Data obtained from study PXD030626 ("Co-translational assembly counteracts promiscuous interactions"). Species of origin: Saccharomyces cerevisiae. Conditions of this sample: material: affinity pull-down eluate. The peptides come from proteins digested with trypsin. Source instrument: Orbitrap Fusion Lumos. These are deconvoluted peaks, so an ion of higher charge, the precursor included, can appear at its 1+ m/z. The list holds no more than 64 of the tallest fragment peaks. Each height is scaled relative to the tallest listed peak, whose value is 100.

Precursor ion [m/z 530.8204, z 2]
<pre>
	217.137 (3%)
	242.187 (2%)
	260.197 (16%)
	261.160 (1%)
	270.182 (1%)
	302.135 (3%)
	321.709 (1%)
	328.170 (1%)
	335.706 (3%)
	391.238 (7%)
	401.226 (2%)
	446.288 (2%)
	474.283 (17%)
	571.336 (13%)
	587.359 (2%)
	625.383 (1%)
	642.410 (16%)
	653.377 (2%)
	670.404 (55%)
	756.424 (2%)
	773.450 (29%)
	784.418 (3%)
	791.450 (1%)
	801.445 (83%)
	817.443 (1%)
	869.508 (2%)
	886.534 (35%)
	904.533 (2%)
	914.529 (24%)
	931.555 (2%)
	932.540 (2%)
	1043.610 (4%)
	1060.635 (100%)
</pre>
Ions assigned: y2 +IK = 260.197, y3 +M = 391.238, y5 +PV = 587.359, y7 +GF = 791.450, y8 +I = 904.533, b4 = 474.283, b5 +P = 571.336, b6 +V = 670.404, b6(2+) = 335.706, b7 +M = 801.445, b7(2+) = 401.226, b8 +I = 914.529, y2-H2O = 242.187, b6-NH3 = 653.377, b7-NH3 = 784.418, a4 = 446.288, a6 = 642.410, a7 = 773.450, a8 = 886.534, parent = 1060.635, int. PVM = 328.170
Match: RIGFPVMIK
Confidence in the match: 99%
PTMs: none
Precursor mass error: -0.1 ppm
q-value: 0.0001
Source protein: Acetyl-CoA carboxylase (ACC1, Q00955)
Residues: 244-252
Measured neutral mass: 1059.626 Da
Order not fixed by the main ion series: G3-F4